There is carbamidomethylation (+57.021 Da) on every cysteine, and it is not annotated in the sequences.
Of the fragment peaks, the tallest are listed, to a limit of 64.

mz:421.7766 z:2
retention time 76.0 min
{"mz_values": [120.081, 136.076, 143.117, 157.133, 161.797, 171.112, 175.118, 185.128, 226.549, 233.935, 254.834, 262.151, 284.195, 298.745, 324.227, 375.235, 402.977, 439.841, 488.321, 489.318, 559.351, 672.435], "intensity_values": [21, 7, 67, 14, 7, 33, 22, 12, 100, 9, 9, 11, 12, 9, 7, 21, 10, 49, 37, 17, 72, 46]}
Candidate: LGIALVTR (prob. 30%); else GLLAILSR (prob. 25%); else GLIALISR (prob. 25%); else none of these (prob. 20%)
Precursor neutral mass: 841.539 Da
Fragment annotation (best match): 143.12: a2, 157.13: internal IA-28, 171.11: b2, 175.12: y1, 185.13: internal IA, 284.20: b3, 375.24: y3, 488.32: y4, 559.35: y5, 672.44: y6

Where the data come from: Recorded for this sample: material: tomb wall material. Digestion was done with trypsin. Fragmentation: HCD; instrument: Orbitrap Exploris 480.